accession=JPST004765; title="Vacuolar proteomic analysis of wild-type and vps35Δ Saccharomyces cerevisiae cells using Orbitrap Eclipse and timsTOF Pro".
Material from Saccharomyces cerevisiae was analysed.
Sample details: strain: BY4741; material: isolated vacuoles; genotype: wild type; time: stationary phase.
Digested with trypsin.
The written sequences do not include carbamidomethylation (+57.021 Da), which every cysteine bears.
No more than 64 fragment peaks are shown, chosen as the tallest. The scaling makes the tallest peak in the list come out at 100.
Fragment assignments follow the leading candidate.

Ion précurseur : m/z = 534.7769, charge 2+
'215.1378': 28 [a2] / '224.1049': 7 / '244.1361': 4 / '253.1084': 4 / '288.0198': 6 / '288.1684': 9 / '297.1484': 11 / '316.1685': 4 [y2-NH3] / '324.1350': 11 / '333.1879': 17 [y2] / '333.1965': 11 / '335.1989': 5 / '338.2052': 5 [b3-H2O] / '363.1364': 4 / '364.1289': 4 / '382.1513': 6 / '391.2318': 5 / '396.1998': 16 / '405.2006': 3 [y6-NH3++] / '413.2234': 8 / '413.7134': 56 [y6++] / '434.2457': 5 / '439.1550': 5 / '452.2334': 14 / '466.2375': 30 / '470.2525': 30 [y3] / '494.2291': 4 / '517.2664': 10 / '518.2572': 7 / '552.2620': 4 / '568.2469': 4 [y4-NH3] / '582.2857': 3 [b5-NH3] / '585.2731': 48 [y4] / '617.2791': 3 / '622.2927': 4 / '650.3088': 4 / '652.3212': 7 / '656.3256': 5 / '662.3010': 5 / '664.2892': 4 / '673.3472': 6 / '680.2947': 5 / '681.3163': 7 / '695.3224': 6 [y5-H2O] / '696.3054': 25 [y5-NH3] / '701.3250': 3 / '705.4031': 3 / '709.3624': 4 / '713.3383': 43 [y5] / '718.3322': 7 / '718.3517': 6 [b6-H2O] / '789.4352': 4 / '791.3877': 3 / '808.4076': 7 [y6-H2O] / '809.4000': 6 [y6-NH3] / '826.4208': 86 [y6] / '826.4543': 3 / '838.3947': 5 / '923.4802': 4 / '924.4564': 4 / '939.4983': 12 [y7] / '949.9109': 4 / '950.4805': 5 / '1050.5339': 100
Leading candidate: EILQDHWK
Est. probability: 0.99
Modified residues: none
Molecular formula: C49H73N13O14
Error: -0.7 ppm
Explained intensity: 50%
Bond coverage: 6 of 7
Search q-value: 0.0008
Protein: Golgi SNAP receptor complex member 1 (GOS1, P38736)
Measured neutral mass: 1067.539 Da
Order not shown by the fragments: W7-K8